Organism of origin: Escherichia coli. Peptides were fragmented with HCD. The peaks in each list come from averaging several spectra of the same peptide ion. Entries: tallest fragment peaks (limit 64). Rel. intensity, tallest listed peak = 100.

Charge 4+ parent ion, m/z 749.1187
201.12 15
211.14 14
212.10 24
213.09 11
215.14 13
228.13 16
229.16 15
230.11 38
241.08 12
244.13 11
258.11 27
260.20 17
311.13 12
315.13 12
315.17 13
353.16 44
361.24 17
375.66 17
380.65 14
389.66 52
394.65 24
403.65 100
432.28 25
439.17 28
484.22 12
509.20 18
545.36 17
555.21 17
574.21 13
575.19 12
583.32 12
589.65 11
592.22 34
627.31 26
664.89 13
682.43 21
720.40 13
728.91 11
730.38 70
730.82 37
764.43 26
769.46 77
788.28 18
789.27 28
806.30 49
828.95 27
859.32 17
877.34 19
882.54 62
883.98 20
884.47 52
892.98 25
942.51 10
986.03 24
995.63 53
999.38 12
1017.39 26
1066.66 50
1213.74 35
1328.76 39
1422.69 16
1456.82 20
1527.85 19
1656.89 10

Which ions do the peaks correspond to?
y7: 769.46
y8: 882.54
y9: 995.63
y16-NH3++: 884.47
y10: 1066.66
y12: 1328.76
b2: 230.11
y11: 1213.74
QE internal: 258.11
y15++: 828.95
y14++: 764.43
y4: 432.28
y16++: 892.98
y18++: 986.03
b2-H2O: 212.10
y6: 682.43
y13: 1456.82
y16-H2O++: 883.98
y14: 1527.85
y3: 361.24
y5: 545.36
y2: 260.20
VQ internal: 228.13
IS internal: 201.12
y12++: 664.89
TL internal: 215.14
y13-NH3++: 720.40
SVQ internal: 315.17
AQD internal: 315.13
b2-NH3: 213.09
y13++: 728.91
y17++: 942.51
y15: 1656.89

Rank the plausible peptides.
- QTGC(+57.02)AM(+15.99)LCAASVQEAQDFALISHIATLK [99%]

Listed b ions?
b2.

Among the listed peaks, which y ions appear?
y2, y3, y4, y5, y6, y7, y8, y9, y10, y11, y12, y13, y14, y15, y16, y17 and y18.

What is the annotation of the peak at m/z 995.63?
mz=995.63; ion=y9; description=the last 9 residues (LISHIATLK), charge 1+